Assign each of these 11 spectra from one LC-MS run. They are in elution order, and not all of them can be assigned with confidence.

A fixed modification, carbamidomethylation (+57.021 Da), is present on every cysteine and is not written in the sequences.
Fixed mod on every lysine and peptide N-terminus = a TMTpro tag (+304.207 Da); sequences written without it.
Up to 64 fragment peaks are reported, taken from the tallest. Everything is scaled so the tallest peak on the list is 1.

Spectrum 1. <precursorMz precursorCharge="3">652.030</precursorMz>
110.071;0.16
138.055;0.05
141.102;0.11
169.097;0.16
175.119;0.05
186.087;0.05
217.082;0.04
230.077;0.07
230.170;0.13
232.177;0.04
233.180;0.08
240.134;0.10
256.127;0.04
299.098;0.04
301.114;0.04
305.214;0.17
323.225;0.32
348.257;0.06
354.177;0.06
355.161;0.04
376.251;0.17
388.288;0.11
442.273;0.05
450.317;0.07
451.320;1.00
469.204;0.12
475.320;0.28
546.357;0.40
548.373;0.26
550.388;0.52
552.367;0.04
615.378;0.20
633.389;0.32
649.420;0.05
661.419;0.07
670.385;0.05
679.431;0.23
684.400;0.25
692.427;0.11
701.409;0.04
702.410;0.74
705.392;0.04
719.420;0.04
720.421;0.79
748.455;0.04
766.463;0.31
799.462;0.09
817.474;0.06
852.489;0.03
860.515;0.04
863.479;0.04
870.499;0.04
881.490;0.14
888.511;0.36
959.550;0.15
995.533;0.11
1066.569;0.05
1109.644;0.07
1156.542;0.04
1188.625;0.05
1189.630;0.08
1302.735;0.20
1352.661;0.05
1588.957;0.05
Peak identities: 141.102 [PA-28 internal], 169.097 [PA internal], 186.087 [AN internal], 217.082 [SE internal], 230.077 [NN(+0.98) internal], 240.134 [PAA internal], 256.127 [SPA internal], 301.114 [ANN(+0.98) internal], 305.214 [intact tag], 348.257 [a(1)], 354.177 [PAAN internal], 376.251 [b(1)], 451.320 [y(1)], 469.204 [PAANN(+0.98) internal], 475.320 [b(2)], 546.357 [b(3)], 550.388 [y(2)], 615.378 [b(4)-18], 633.389 [b(4)], 661.419 [y(3)-18], 679.431 [y(3)], 692.427 [a(5)], 702.410 [b(5)-18], 720.421 [b(5)], 748.455 [y(4)-18], 766.463 [y(4)], 799.462 [b(6)-18], 817.474 [b(6)], 860.515 [a(7)], 863.479 [y(5)-18], 870.499 [b(7)-18], 881.490 [y(5)], 888.511 [b(7)], 959.550 [b(8)], 995.533 [y(6)], 1066.569 [y(7)], 1188.625 [b(10)]
Suggested sequence: AVASSPAANN(+0.98)SEVK
Certainty: 98%
Matched intensity: 75%; Bonds covered: 13 of 13

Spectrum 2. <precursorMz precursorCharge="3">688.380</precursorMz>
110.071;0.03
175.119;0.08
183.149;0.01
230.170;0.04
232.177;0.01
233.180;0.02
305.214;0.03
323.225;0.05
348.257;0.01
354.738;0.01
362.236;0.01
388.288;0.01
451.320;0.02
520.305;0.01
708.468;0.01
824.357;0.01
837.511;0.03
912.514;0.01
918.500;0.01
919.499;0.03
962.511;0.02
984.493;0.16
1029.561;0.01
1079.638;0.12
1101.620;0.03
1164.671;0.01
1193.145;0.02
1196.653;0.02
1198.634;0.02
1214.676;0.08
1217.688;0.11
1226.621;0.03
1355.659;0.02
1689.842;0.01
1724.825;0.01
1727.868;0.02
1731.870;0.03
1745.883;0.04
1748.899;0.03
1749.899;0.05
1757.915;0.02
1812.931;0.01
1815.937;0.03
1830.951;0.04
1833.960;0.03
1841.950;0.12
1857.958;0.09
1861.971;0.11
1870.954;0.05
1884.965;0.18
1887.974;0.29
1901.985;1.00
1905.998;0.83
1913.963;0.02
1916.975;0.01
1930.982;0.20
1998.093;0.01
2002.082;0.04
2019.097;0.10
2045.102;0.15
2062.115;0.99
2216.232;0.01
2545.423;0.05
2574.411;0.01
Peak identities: 175.119 [y(1)], 305.214 [intact tag], 354.738 [y(3)(2+)], 362.236 [b(1)], 708.468 [y(3)], 837.511 [y(4)], 984.493 [b(7)], 1079.638 [y(6)], 1198.634 [y(7)-18], 1226.621 [b(9)], 1355.659 [b(10)]
Suggested sequence: GPSTVTDLEETKR + a sodium ion in place of a proton (+21.982 Da) (site open)
Certainty: 40%
Alternatives: none of these (60%)

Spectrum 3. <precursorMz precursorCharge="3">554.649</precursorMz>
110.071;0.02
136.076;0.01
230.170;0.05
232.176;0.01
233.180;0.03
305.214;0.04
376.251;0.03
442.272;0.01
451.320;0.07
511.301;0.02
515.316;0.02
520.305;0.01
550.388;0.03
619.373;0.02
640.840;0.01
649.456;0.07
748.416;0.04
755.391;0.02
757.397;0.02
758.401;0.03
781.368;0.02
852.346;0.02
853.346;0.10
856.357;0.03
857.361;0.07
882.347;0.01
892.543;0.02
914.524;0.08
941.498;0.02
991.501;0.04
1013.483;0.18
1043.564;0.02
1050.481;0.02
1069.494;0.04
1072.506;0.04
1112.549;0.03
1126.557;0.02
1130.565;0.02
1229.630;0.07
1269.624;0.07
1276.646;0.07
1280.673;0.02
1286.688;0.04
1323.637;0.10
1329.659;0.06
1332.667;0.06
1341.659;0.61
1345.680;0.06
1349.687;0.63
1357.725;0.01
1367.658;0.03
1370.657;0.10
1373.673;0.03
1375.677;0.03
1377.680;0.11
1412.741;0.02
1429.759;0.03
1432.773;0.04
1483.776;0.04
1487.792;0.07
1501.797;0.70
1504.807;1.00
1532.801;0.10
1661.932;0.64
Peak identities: 305.214 [intact tag], 376.251 [b(1)], 451.320 [y(1)], 520.305 [b(3)], 550.388 [y(2)], 619.373 [b(4)], 649.456 [y(3)], 748.416 [b(5)], 914.524 [y(6)], 1013.483 [b(8)], 1043.564 [y(7)], 1112.549 [b(9)], 1286.688 [y(10)], 1661.932 [precursor]
Suggested sequence: ASGVEGADVVK and a sodium ion in place of a proton (+21.982 Da), position not fixed by the fragments
Certainty: 40%
Alternatives: none of these (60%)

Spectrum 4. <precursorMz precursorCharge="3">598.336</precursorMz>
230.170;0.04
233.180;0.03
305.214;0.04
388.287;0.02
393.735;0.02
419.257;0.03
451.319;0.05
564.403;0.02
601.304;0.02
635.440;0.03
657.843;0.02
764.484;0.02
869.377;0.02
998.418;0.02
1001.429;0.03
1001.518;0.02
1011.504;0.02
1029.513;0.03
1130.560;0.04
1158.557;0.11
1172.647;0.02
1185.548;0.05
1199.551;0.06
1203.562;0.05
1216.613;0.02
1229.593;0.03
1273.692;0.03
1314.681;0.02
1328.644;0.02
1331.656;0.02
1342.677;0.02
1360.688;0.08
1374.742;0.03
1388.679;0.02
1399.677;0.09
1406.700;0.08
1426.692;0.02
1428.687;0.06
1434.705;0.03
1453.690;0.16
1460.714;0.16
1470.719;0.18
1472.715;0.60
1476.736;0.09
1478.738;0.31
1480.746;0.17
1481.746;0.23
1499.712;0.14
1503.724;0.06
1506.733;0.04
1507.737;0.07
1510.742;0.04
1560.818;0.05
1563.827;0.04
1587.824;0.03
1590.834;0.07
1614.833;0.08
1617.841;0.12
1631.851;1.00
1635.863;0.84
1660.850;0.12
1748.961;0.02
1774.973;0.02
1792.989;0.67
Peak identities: 305.214 [intact tag], 393.735 [y(4)(2+)], 419.257 [b(1)], 451.319 [y(1)], 564.403 [y(2)], 635.440 [y(3)], 1130.560 [a(8)], 1158.557 [b(8)], 1172.647 [y(8)], 1229.593 [b(9)], 1273.692 [y(9)], 1314.681 [a(10)], 1342.677 [b(10)], 1374.742 [y(10)], 1792.989 [precursor]
Suggested sequence: NTTGVTEEALK plus a sodium ion in place of a proton (+21.982 Da), site not determined
Certainty: 40%
Alternatives: none of these (60%)

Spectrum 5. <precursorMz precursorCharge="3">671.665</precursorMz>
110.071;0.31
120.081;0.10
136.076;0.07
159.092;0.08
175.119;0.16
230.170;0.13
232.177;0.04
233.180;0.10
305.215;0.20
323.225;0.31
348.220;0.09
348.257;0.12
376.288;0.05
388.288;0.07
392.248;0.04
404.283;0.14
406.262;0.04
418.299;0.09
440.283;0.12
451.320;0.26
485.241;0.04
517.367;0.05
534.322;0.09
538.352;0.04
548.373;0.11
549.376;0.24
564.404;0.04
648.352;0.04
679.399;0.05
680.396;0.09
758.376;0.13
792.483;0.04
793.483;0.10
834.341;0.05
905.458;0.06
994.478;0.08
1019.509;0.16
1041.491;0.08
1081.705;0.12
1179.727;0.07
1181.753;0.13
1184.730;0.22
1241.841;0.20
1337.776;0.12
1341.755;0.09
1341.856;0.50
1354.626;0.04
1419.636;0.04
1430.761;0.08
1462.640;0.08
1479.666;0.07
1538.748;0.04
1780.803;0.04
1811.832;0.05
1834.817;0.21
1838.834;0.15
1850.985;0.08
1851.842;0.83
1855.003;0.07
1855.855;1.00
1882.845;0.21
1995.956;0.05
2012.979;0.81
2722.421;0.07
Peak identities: 159.092 [Imm-W], 175.119 [y(1)], 305.215 [intact tag], 406.262 [b(1)], 534.322 [b(2)], 994.478 [b(6)], 1019.509 [y(8)], 1354.626 [b(9)], 1462.640 [y(12)-17], 1479.666 [y(12)], 1538.748 [b(11)], 2012.979 [precursor]
Suggested sequence: TQPPEDISCIAWNR, carrying a sodium ion in place of a proton (+21.982 Da) at an undetermined site
Certainty: 40%
Alternatives: none of these (60%)

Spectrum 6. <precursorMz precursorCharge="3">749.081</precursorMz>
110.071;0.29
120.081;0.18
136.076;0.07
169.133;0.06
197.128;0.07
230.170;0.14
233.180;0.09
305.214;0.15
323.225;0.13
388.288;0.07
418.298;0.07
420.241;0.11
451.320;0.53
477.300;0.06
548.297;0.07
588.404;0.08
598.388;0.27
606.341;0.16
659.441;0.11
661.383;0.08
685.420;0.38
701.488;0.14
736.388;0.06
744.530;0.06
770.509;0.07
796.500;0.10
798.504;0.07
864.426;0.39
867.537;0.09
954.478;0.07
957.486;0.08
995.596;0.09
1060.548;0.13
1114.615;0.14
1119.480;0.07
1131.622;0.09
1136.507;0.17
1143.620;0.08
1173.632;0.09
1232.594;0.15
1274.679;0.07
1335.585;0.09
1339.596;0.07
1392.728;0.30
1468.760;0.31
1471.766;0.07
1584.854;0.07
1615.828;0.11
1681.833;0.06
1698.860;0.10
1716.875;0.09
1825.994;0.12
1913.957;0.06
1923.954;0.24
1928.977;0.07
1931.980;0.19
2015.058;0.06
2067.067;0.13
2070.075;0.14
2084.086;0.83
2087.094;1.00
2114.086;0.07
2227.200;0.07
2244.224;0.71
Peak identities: nothing assigned
Suggested sequence: unknown

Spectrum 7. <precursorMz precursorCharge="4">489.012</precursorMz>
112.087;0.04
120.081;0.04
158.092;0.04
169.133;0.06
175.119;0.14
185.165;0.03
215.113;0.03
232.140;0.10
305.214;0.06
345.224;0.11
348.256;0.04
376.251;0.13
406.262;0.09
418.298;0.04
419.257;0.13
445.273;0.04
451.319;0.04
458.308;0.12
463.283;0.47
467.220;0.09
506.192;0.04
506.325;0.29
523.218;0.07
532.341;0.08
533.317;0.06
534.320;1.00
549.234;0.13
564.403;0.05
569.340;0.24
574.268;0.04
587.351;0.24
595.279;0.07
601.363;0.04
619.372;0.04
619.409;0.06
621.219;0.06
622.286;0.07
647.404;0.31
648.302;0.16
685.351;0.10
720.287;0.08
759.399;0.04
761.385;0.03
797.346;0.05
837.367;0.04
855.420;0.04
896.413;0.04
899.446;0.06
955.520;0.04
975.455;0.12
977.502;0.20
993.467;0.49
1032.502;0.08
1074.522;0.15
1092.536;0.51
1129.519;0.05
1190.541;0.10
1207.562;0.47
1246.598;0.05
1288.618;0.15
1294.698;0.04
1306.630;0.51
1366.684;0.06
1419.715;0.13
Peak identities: 112.087 [Imm-R-17], 158.092 [y(1)-17], 175.119 [y(1)], 215.113 [y(2)-17], 232.140 [y(2)], 305.214 [intact tag], 345.224 [y(3)], 406.262 [b(1)], 445.273 [b(2)-18], 458.308 [y(4)], 463.283 [b(2)], 506.325 [a(3)], 534.320 [b(3)], 569.340 [y(5)-18], 587.351 [y(5)], 595.279 [y(11)-18(2+)], 619.409 [a(4)], 647.404 [b(4)], 797.346 [y(7)], 896.413 [y(8)], 975.455 [y(9)-18], 993.467 [y(9)], 1074.522 [y(10)-18], 1092.536 [y(10)], 1190.541 [y(11)-17], 1207.562 [y(11)], 1288.618 [y(12)-18], 1306.630 [y(12)], 1366.684 [b(11)], 1419.715 [y(13)]
Suggested sequence: TGAIVDVPVGDELLGR plus a calcium ion in place of two protons (+37.947 Da), site not determined
Certainty: 90%

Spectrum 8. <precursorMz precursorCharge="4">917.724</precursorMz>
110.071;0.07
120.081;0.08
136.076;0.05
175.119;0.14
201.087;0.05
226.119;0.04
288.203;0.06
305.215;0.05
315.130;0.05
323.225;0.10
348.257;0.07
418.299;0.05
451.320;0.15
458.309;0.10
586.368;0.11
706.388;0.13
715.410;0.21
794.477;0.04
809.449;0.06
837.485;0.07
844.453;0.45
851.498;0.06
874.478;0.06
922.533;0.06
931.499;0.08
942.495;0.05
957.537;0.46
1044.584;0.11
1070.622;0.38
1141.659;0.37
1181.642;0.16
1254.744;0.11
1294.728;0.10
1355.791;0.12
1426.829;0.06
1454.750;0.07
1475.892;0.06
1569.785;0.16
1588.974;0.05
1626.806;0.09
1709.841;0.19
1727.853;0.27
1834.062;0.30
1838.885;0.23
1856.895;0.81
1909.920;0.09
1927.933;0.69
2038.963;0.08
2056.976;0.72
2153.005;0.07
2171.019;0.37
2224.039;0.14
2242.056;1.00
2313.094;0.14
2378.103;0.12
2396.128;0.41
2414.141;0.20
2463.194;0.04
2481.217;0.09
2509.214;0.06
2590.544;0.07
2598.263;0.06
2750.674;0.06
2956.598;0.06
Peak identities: 110.071 [Imm-H], 175.119 [y(1)], 201.087 [EA internal], 226.119 [QP internal], 288.203 [y(2)], 305.215 [intact tag], 315.130 [AEN internal], 418.299 [b(1)], 458.309 [y(4)], 586.368 [y(5)], 706.388 [b(3)], 715.410 [y(6)], 844.453 [y(7)], 874.478 [b(5)], 931.499 [b(6)], 957.537 [y(8)], 1044.584 [b(7)], 1070.622 [y(9)], 1141.659 [y(10)], 1181.642 [b(8)], 1254.744 [y(11)], 1294.728 [b(9)], 1355.791 [y(12)], 1426.829 [y(13)], 1454.750 [b(10)], 1569.785 [b(11)], 1626.806 [b(12)], 1709.841 [b(13)-18], 1727.853 [b(13)], 1838.885 [b(14)-18], 1856.895 [b(14)], 1909.920 [b(15)-18], 1927.933 [b(15)], 2038.963 [b(16)-18], 2056.976 [b(16)], 2153.005 [b(17)-18], 2171.019 [b(17)], 2224.039 [b(18)-18], 2242.056 [b(18)], 2313.094 [b(19)], 2396.128 [b(20)-18], 2414.141 [b(20)], 2509.214 [b(21)-18], 2598.263 [b(22)]
Suggested sequence: LCQPAGIHICDGTEAENAATLALLEEQGLIR
Certainty: 99%
Matched intensity: 85%; Bonds covered: 27 of 30; Termini: one end was not made by the enzyme

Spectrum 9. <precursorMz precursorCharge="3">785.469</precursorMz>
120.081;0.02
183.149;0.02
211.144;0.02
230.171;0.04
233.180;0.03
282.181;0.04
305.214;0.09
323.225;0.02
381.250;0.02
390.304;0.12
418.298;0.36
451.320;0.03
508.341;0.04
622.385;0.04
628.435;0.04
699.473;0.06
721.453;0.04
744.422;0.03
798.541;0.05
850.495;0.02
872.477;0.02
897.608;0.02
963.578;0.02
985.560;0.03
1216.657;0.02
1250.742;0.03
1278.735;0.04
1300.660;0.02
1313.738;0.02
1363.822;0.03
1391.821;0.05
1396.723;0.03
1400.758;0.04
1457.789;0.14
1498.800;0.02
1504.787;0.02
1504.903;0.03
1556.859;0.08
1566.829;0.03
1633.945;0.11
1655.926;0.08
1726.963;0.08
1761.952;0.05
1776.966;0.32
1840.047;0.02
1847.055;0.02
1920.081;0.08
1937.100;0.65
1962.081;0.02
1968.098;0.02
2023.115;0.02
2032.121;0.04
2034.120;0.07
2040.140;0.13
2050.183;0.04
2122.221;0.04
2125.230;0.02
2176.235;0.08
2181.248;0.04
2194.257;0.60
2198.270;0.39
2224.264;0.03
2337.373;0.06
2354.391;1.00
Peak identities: nothing assigned
Suggested sequence: not identified

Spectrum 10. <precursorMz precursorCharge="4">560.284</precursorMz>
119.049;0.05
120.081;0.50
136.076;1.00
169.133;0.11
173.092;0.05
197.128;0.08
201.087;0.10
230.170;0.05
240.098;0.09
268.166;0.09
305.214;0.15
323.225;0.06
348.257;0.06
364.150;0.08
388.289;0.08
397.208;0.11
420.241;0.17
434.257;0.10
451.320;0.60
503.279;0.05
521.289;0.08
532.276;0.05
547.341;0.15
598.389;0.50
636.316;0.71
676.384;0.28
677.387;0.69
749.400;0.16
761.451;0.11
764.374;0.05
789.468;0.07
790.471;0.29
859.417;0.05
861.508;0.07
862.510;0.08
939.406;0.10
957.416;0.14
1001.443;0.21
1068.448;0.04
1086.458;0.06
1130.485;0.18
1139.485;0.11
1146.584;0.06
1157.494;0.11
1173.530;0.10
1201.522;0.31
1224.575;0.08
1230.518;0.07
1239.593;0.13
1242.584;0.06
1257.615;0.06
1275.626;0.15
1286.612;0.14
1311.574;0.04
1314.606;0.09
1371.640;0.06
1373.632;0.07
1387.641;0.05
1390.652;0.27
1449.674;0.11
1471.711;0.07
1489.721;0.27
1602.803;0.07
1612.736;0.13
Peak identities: 120.081 [Imm-F], 136.076 [Imm-Y], 305.214 [intact tag], 420.241 [b(1)], 451.320 [y(1)], 503.279 [b(2)-18], 521.289 [b(2)], 598.389 [y(2)], 636.316 [b(3)], 749.400 [b(4)], 761.451 [y(3)], 859.417 [y(11)(2+)], 1130.485 [b(7)], 1173.530 [a(8)], 1201.522 [b(8)], 1257.615 [y(7)-18], 1275.626 [y(7)], 1286.612 [a(9)], 1314.606 [b(9)], 1373.632 [y(8)-17], 1390.652 [y(8)], 1471.711 [y(9)-18], 1489.721 [y(9)], 1602.803 [y(10)]
Suggested sequence: DTDIVDEAIYYFK, carrying a calcium ion in place of two protons (+37.947 Da) at an undetermined site
Certainty: 90%

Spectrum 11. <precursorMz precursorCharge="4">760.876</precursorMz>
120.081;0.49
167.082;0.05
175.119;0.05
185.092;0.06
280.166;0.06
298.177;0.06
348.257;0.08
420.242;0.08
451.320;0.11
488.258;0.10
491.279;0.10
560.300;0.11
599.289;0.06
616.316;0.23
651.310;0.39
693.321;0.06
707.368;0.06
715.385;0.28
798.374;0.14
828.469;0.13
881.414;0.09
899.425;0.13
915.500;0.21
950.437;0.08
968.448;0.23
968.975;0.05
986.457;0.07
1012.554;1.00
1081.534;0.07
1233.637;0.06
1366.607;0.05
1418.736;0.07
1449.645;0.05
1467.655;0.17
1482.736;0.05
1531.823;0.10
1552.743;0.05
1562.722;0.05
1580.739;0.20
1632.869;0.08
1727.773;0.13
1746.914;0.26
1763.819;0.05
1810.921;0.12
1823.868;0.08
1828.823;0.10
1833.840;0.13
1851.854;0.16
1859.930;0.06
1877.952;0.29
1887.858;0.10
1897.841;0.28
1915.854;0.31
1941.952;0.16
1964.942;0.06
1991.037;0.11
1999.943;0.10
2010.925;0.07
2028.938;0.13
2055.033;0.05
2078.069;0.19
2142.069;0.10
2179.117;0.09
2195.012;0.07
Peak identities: nothing assigned
Suggested sequence: unidentified

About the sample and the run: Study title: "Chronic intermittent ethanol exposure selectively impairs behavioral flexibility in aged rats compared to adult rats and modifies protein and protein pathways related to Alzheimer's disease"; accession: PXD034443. The sample under study is from Rattus norvegicus. Sample conditions: material: hippocampus; time: aged (70 weeks old at start); tmt mix: ethanol gavage and water gavage rats; fraction: 20. Protease: trypsin. The instrument in this experiment was Q Exactive HF.